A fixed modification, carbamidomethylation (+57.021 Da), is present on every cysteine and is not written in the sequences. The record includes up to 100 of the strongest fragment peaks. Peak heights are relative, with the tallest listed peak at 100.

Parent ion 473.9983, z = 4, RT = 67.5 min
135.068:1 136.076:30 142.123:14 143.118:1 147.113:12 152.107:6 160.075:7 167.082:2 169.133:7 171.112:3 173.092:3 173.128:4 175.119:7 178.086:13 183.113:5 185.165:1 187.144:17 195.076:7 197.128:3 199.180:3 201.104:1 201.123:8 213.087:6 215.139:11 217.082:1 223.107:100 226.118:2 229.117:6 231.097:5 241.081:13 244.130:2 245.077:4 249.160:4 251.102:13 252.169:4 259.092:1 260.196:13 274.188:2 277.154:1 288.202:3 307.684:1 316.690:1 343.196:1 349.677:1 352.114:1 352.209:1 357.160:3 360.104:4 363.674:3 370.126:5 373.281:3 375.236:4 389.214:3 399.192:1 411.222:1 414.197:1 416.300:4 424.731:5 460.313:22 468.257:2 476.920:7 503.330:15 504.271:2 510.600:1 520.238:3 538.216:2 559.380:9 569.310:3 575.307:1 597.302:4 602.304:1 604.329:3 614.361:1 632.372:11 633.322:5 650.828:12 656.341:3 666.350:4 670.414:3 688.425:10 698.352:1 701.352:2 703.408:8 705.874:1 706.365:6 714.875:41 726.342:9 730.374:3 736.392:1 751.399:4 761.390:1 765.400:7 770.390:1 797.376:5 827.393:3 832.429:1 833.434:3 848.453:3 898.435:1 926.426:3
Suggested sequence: SYLTPVRDEEAESLRK - near certain
Modifications: none
Formula: C81H133N23O29
Intensity explained: 59%
Measured neutral mass: 1891.964 Da
Residues whose order the peaks leave open: S1-Y2, V6-E10, L14-R15
Fragment annotation:
- immonium Y, 136.076
- y1, 147.113
- int. PV-CO, 169.133
- int. SL-CO, 173.128
- int. SL-H2O, 183.113
- int. LT-CO, 187.144
- int. PV, 197.128
- int. SL, 201.123
- int. LT, 215.139
- int. ES, 217.082
- a2, 223.107
- int. EE-CO, 231.097
- int. EE-H2O, 241.081
- int. DE, 245.077
- int. YL-CO, 249.160
- b2, 251.102
- y4++, 252.169
- int. EE, 259.092
- int. YL, 277.154
- y5-H2O++, 307.684
- y5++, 316.690
- y6++, 352.209
- y3, 416.300
- int. PVRD, 468.257
- y12+++, 476.920
- y4, 503.330
- y13+++, 510.600
- int. PVRDE, 597.302
- y5-H2O, 614.361
- y5, 632.372
- y11++, 666.350
- y6, 703.408
- y12-H2O++, 705.874
- y12-NH3++, 706.365
- y12++, 714.875
- int. PVRDEE, 726.342
- y13++, 765.400

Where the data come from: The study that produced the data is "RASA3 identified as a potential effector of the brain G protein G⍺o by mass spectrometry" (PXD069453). This one is from Mus musculus. Sample details: material: whole brain lysate immunoprecipitate; treatment: anti-Gαo IP, GDP; dose: 100 µM nucleotide; extract: gel plug in-gel tryptic digest. The enzyme used for digestion was trypsin. Instrument of acquisition: Q Exactive Plus.